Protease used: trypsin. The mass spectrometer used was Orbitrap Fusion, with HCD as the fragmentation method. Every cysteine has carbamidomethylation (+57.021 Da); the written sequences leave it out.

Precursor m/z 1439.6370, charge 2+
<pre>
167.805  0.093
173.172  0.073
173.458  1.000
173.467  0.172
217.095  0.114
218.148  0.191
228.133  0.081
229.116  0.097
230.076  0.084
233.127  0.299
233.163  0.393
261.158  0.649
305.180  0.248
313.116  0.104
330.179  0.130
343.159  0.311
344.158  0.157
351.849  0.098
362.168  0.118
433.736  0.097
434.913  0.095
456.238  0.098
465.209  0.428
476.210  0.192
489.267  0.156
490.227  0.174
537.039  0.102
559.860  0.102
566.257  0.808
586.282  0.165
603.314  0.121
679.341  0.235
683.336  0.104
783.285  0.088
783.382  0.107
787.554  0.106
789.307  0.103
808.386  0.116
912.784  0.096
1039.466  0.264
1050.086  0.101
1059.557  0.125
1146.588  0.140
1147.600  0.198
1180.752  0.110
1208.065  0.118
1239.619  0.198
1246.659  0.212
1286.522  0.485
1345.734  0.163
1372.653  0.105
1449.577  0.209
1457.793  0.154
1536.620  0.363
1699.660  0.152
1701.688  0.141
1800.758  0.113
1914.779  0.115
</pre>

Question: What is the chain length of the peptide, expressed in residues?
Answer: 25 residues long.

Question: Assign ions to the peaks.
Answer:
218.15	y2
229.12	int(ID)
230.08	int(DN)
233.16	a2
261.16	b2
305.18	y3
343.16	int(IDN)
344.16	int(PYT-H2O)
362.17	int(PYT)
465.21	y4
476.21	int(NPYT)
489.27	b4
566.26	y5
586.28	b5-NH3
603.31	b5
679.34	y6
683.34	b6-NH3
808.39	y7
1039.47	y10
1286.52	y12
1449.58	y13
1536.62	y14
1914.78	y17

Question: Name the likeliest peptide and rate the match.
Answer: FLIDNPYTNTYSYSCSGSEITCSAK
Assignment confidence: very high
Next best: -

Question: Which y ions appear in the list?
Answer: y2, y3, y4, y5, y6, y7, y10, y12, y13, y14 and y17.